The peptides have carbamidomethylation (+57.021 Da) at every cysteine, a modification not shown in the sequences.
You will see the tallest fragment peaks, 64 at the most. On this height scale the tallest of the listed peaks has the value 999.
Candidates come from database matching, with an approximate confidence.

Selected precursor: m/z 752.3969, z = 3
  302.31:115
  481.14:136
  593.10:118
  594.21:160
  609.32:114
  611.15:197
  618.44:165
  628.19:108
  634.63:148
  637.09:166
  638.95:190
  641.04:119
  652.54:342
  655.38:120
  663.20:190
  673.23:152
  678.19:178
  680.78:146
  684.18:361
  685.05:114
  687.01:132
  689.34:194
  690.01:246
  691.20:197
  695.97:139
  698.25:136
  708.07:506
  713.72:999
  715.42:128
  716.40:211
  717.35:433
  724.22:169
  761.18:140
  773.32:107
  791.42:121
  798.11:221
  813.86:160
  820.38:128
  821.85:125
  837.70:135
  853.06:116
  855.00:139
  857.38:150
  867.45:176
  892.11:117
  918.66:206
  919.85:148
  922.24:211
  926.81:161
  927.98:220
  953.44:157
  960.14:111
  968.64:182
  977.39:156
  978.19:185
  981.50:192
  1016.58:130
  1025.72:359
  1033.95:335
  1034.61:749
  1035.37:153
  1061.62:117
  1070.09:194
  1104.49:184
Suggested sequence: TSSSYTDIDTLAINTIRTLAV
Conf.: weak, 55%
Precursor neutral mass: 2254.169 Da
Matched peaks:
  302.31:115 [y3]
  481.14:136 [unassigned]
  593.10:118 [y11(2+) or b11(2+)]
  594.21:160 [unassigned]
  609.32:114 [b6-H2O]
  611.15:197 [unassigned]
  618.44:165 [unassigned]
  628.19:108 [b12(2+)]
  634.63:148 [unassigned]
  637.09:166 [unassigned]
  638.95:190 [unassigned]
  641.04:119 [unassigned]
  652.54:342 [unassigned]
  655.38:120 [y6-NH3]
  663.20:190 [unassigned]
  673.23:152 [unassigned]
  678.19:178 [unassigned]
  680.78:146 [unassigned]
  684.18:361 [unassigned]
  685.05:114 [unassigned]
  687.01:132 [unassigned]
  689.34:194 [unassigned]
  690.01:246 [unassigned]
  691.20:197 [unassigned]
  695.97:139 [unassigned]
  698.25:136 [unassigned]
  708.07:506 [unassigned]
  713.72:999 [unassigned]
  715.42:128 [unassigned]
  716.40:211 [unassigned]
  717.35:433 [unassigned]
  724.22:169 [b7-H2O]
  761.18:140 [unassigned]
  773.32:107 [y7]
  791.42:121 [unassigned]
  798.11:221 [unassigned]
  813.86:160 [unassigned]
  820.38:128 [unassigned]
  821.85:125 [unassigned]
  837.70:135 [unassigned]
  853.06:116 [unassigned]
  855.00:139 [unassigned]
  857.38:150 [unassigned]
  867.45:176 [unassigned]
  892.11:117 [unassigned]
  918.66:206 [unassigned]
  919.85:148 [unassigned]
  922.24:211 [unassigned]
  926.81:161 [unassigned]
  927.98:220 [unassigned]
  953.44:157 [unassigned]
  960.14:111 [unassigned]
  968.64:182 [unassigned]
  977.39:156 [unassigned]
  978.19:185 [unassigned]
  981.50:192 [unassigned]
  1016.58:130 [unassigned]
  1025.72:359 [unassigned]
  1033.95:335 [b19(2+) or y19(2+)]
  1034.61:749 [unassigned]
  1035.37:153 [unassigned]
  1061.62:117 [unassigned]
  1070.09:194 [unassigned]
  1104.49:184 [unassigned]

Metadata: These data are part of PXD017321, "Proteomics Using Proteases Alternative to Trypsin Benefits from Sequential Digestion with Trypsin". The sample was sourced from Schizosaccharomyces pombe OY26. Recorded for this sample: strain: oy26; material: whole cell lysate; extract: in-gel digest with AspN. Cleavage enzyme: Asp-N. Fragmentation: CID; instrument: LTQ Orbitrap Elite. Fragment tolerance: 0.5 m/z.